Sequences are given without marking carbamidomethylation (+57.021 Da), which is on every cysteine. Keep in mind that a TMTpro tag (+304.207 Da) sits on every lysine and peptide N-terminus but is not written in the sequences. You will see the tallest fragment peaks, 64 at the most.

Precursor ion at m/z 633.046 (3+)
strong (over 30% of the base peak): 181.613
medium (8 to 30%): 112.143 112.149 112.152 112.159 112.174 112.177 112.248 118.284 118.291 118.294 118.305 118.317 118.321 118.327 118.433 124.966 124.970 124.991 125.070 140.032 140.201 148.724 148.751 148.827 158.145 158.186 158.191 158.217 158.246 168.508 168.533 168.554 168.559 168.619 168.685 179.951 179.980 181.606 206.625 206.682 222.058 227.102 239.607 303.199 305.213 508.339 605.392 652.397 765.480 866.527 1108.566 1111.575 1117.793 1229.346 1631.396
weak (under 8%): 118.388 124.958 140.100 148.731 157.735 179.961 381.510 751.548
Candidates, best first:
* TFVLTPELSPGK (0.90)
Calculated monoisotopic mass: 1896.1217 Da; Share of listed intensity explained: 18%; Bond coverage: 5 of 11; From protein: Mdm2-binding protein (MTBP, Q96DY7); Position in protein: 631-642; Observed mass: 1896.116 Da; Order not shown by the fragments: T1-V3, P6-S9, G11-K12
Fragment annotation:
- 303.199: y3++
- 305.213: whole tag
- 508.339: y2
- 605.392: y3
- 652.397: b3
- 765.480: b4
- 866.527: b5

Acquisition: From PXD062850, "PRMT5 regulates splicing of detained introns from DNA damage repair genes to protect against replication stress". Derived from Homo sapiens. The sample: material: Merkel cell carcinoma cells. The digesting enzyme was trypsin. Spectra from Orbitrap Eclipse, fragmentation method HCD.